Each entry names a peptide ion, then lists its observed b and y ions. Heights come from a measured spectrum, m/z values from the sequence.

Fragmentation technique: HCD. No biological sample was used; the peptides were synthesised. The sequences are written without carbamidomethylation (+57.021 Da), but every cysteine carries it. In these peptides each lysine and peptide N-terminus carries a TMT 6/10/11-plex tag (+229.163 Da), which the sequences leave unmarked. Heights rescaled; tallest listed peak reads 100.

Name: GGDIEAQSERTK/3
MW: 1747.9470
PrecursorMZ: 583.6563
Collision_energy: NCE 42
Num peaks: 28
287.19 8 b1
317.22 15 y3++
344.21 5 b2
376.28 29 y1
381.74 4 y4++
425.25 5 y5++
459.24 100 b3
477.32 37 y2
489.28 3 y6++
524.80 43 y7++
572.32 42 b4
589.32 8 y8++
633.42 3 y3
636.82 9 b10++
645.86 41 y9++
687.35 2 b11++
701.37 67 b5
703.38 5 y10++
731.89 8 y11++
762.47 2 y4
772.40 25 b6
849.50 6 y5
900.46 10 b7
977.56 4 y6
987.49 3 b8
1048.59 4 y7
1116.54 5 b9
1177.64 4 y8

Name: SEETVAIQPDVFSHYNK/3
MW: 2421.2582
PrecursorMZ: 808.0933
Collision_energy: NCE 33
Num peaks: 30
317.20 5 b1
376.28 30 y1
395.72 67 y4++
439.24 36 y5++
446.24 9 b2
490.32 76 y2
512.77 26 y6++
562.31 32 y7++
575.29 14 b3
619.82 3 y8++
653.38 84 y3
668.35 57 y9++
676.34 36 b4
732.38 3 y10++
775.40 51 b5
788.92 3 y11++
790.44 33 y4
824.44 3 y12++
846.44 100 b6
877.47 30 y5
885.45 3 b14++
959.52 49 b7
966.98 3 b15++
1024.54 21 y6
1087.58 42 b8
1123.61 4 y7
1238.64 3 y8
1299.66 5 b10
1335.69 24 y9
1398.73 1 b11

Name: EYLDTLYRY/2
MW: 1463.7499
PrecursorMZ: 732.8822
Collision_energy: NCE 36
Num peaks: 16
182.08 5 y1
338.18 7 y2
359.21 33 b1
501.25 5 y3
522.28 24 b2
614.33 5 y4
635.36 18 b3
642.35 13 b8++
715.38 76 y5
750.39 100 b4
830.40 7 y6
851.43 53 b5
943.49 16 y7
964.52 29 b6
1106.55 19 y8
1127.58 9 b7

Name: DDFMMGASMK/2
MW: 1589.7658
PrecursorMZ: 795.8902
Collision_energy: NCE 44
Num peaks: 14
345.20 29 b1
376.28 32 y1
460.22 100 b2
507.32 9 y2
594.35 11 y3
607.29 37 b3
665.39 6 y4
722.41 13 y5
738.33 22 b4
853.45 7 y6
869.37 10 b5
926.39 15 b6
997.43 5 b7
1084.46 3 b8

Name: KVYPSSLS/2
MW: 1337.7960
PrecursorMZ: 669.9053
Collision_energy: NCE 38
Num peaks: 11
219.13 8 y2
473.81 8 b4++
490.25 14 y5
517.33 68 b5++
560.84 100 b6++
587.43 23 b1
617.38 18 b7++
653.31 3 y6
686.50 24 b2
849.56 27 b3
1120.68 9 b6

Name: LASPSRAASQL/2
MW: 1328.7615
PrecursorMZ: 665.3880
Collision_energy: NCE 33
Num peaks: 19
132.10 4 y1
260.16 8 y2
343.25 100 b1
347.19 8 y3
414.29 60 b2
421.26 27 b6++
456.78 4 b7++
492.30 13 b8++
501.32 58 b3
535.81 23 b9++
599.84 79 b10++
645.37 6 y6
685.41 9 b5
732.40 5 y7
829.45 32 y8
916.48 44 y9
983.58 4 b8
987.52 67 y10
1070.62 5 b9

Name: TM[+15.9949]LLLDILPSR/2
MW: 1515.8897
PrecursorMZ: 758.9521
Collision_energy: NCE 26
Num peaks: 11
175.12 10 y1
331.22 10 b1
359.20 15 y3
585.37 100 y5
700.40 5 y6
704.42 5 b4
813.48 5 y7
926.57 5 y8
932.53 70 b6
1045.62 10 b7
1158.70 20 b8

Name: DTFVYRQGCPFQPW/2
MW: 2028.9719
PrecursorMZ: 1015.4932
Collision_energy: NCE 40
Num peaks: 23
205.10 37 y1
302.15 100 y2
345.20 57 b1
446.24 26 b2
570.31 2 b7++
593.31 47 b3
598.82 6 b8++
678.83 19 b9++
692.38 58 b4
727.36 13 b10++
800.89 18 b11++
855.45 21 b5
864.92 25 b12++
1011.55 7 b6
1175.54 3 y9
1196.63 4 b8
1338.60 5 y10
1356.66 10 b9
1437.67 4 y11
1584.74 3 y12
1600.78 4 b11
1685.79 9 y13
1728.84 2 b12

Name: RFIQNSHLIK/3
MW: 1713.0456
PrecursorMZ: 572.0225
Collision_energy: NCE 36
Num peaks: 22
193.64 3 b1++
267.17 3 b2++
323.72 2 b3++
370.26 15 y4++
376.28 82 y1
386.27 9 b1
387.74 5 b4++
413.77 3 y5++
444.77 13 b5++
488.28 31 b6++
489.36 100 y2
556.81 58 b7++
591.36 5 y8++
602.44 70 y3
613.35 28 b8++
669.90 12 b9++
739.50 14 y4
774.48 7 b4
826.53 4 y5
888.53 9 b5
975.56 26 b6
1112.62 6 b7